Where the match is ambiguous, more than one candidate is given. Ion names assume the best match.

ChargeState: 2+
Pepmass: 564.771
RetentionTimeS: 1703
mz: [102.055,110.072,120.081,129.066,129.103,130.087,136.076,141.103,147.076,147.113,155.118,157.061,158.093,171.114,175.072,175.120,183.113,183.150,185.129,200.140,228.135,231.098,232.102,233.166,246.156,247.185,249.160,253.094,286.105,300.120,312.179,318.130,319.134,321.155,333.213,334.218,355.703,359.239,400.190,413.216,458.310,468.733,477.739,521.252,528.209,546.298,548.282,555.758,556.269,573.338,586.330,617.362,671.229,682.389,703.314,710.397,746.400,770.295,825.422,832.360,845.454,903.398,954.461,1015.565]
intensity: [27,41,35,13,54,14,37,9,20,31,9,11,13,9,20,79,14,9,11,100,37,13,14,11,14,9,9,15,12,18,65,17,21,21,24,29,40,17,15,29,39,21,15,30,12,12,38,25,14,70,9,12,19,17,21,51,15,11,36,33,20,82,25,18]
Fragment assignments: {"175.120": "y1", "246.156": "y2", "359.239": "y3", "458.310": "y4", "573.338": "y5", "710.397": "y6", "355.703": "y6²⁺", "825.422": "y7", "413.216": "y7²⁺", "954.461": "y8", "477.739": "y8²⁺", "521.252": "y9²⁺", "175.072": "b2", "671.229": "b6", "770.295": "b7", "158.093": "y1-NH3", "468.733": "y8-H2O²⁺", "157.061": "b2-H2O", "286.105": "b3-H2O", "147.076": "a2", "555.758": "prec-H2O²⁺", "102.055": "imm(E)", "110.072": "imm(H)"}
Match: SSEDHDVIAR
Posterior probability: 0.99
Elemental formula: C45H73N15O19
Calculated monoisotopic mass: 1127.5207 Da
Protein match: ATP-dependent RNA helicase MSS116, mitochondrial (MSS116, P15424)
Species: Saccharomyces cerevisiae
Neutral mass: 1127.527 Da
Peptide ends: one end was not made by the enzyme

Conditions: This sample is of Saccharomyces cerevisiae origin. Experimental condition: material: mitochondria; genotype: wild type; method: Orbitrap Exploris 480, DDA positive mode. The digest was prepared with trypsin. Fragmentation method: HCD.